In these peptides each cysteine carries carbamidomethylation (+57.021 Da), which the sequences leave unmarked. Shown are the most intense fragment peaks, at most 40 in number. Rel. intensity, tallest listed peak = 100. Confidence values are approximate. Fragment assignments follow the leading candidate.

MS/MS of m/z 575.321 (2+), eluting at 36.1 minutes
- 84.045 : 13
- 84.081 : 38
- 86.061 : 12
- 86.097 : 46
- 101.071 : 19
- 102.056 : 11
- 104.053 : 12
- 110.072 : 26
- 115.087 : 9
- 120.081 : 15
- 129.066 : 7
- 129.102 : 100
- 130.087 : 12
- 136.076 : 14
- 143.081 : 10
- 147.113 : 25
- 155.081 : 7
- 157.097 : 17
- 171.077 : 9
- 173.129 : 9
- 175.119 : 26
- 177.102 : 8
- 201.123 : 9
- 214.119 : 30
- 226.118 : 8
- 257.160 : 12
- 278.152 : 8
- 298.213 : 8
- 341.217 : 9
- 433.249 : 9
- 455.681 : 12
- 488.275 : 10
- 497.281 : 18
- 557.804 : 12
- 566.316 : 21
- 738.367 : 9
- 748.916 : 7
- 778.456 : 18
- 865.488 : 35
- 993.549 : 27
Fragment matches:
147.113 y1 +K
778.456 y7
865.488 y8 +S
433.249 y8++
993.549 y10 +GA
497.281 y10++
157.097 b2 +GV
214.119 b3 +G
130.087 y1-NH3
201.123 y2-NH3
488.275 y10-H2O++
129.102 a2
566.316 p-H2O++
101.071 internal GA-CO
129.066 internal GA
84.081 immonium K-NH3
86.097 immonium L/I
120.081 immonium F
Rank 1: GVGASGSFRLAK [high]
PTMs: none; Monoisotopic mass: 1148.6302 Da; Share of listed intensity explained: 64%; Cleavages seen: 5 of 11; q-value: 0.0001; Taxon: Homo sapiens; Neutral mass: 1148.627 Da; Residues whose order the peaks leave open: G1-V2, G6-A11

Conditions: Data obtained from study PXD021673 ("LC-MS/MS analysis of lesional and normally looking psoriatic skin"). Sample organism: Homo sapiens. Conditions of this sample: material: healthy skin; clinical group: healthy volunteer. The digestion used trypsin. Data were collected with HCD fragmentation on Q Exactive.